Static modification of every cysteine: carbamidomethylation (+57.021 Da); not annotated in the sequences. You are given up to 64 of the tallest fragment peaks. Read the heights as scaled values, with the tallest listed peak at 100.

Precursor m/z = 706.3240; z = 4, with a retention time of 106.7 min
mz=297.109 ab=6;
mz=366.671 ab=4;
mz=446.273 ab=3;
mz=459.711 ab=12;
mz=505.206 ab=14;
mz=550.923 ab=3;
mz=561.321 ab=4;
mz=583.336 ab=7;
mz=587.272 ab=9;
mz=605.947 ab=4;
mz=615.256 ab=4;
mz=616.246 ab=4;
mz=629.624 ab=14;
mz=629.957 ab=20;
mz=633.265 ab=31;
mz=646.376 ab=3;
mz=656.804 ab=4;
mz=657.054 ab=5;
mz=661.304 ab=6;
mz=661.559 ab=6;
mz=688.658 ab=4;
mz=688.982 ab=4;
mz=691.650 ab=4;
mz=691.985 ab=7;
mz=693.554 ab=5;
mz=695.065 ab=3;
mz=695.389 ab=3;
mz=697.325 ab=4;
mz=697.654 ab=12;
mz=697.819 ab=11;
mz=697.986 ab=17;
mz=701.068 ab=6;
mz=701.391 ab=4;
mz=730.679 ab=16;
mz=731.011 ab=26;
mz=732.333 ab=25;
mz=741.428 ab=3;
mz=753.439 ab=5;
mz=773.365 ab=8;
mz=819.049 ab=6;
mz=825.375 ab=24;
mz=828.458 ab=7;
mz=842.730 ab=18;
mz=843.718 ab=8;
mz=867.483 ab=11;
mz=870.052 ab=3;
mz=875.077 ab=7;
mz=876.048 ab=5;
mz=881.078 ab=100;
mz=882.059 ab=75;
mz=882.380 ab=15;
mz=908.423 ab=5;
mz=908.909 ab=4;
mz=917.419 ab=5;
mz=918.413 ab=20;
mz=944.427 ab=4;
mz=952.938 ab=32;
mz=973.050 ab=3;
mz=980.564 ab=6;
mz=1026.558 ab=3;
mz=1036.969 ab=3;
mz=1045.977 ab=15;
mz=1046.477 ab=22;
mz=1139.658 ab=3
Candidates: {"LHGLGPEDEGIYHCAPSAWVQHADY": "very likely"}
Mods: only the fixed ones | Precursor mass error: +4.0 ppm | Matched intensity: 58% | Bond coverage: 9 of 24 | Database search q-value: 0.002 | Order not shown by the fragments: L1-A15, P16-S17
Ions assigned: {"y2+": 297.109, "y6++": 366.671, "y7++": 459.711, "y4+": 505.206, "y10++": 587.272, "y5-H2O+": 615.256, "y5+": 633.265, "b19+++": 697.654, "b19+++ M+1": 697.986, "b20+++": 730.679, "b20+++ M+1": 731.011, "y6+": 732.333, "b21+++": 773.365, "b22+++": 819.049, "b15++": 825.375, "b23+++": 842.730, "b24+++": 881.078, "b17++": 917.419, "y7+": 918.413, "b18++": 952.938, "b19-H2O++": 1036.969, "b19++": 1045.977, "b19++ M+1": 1046.477}

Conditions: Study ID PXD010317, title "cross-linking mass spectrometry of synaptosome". The sample under study is from Mus musculus. Experimental condition: run type: fraction series; strain: C57BL/6; material: cerebellum; extract: synaptosome fraction; treatment: DSSO cross-linking; fraction: SCX fraction 19. The protease used was trypsin. Spectra were recorded on LTQ Orbitrap Elite using CID fragmentation.